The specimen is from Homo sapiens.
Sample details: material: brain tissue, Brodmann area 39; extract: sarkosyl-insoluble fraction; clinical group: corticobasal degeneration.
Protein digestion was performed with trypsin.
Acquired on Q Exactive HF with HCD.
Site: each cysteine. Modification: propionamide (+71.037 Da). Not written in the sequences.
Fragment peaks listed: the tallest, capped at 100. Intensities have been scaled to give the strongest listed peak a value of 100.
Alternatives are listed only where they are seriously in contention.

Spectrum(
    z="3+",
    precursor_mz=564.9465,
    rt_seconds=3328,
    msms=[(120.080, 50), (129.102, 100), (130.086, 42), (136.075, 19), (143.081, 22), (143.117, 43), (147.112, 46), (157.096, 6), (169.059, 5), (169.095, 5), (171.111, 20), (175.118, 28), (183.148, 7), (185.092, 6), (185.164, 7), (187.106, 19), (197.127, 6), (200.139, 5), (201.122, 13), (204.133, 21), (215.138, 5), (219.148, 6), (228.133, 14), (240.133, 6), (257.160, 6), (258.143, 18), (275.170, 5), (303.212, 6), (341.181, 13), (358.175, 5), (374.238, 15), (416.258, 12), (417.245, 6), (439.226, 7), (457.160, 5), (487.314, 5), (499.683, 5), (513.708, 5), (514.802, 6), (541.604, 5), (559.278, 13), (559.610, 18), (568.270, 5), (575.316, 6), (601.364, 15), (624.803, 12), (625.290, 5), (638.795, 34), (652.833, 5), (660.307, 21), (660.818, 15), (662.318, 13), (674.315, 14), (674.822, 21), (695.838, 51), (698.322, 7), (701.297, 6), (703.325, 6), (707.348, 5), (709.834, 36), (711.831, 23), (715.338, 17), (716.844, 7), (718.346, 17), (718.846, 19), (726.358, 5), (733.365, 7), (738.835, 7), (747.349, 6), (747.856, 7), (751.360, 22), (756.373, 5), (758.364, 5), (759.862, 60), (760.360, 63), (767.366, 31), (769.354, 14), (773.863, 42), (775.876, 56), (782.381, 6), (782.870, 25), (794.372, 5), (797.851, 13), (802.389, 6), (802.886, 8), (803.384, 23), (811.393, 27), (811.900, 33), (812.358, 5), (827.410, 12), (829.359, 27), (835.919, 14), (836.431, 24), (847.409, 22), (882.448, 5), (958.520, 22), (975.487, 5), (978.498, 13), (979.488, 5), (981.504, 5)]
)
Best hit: AATSRYTLNFEAAQK + a sodium ion in place of a proton (+21.982 Da) (site open) (prob. 0.90)
Species: Homo sapiens; Observed mass: 1691.818 Da
Matched peaks: 147.112 is y1; 275.170 is y2; 417.245 is y4; 568.270 is y5; 715.338 is y6; 358.175 is y6^2; 775.876 is y13^2; 811.393 is y14^2; 143.081 is b2; 751.360 is b7; 978.498 is b9; 638.795 is b11^2; 674.315 is b12^2; 709.834 is b13^2; 773.863 is b14^2; 129.102 is y1-H2O; 130.086 is y1-NH3; 257.160 is y2-H2O; 258.143 is y2-NH3; 812.358 is y7-NH3; 716.844 is y12-NH3^2; 767.366 is y13-NH3^2; 802.389 is y14-H2O^2; 802.886 is y14-NH3^2; 733.365 is b7-H2O; 559.278 is precursor-NH3^3; 120.080 is imm(F); 136.075 is imm(Y); 559.610 is precursor-NH3^3 isotope; 674.822 is b12^2 isotope; 811.900 is y14^2 isotope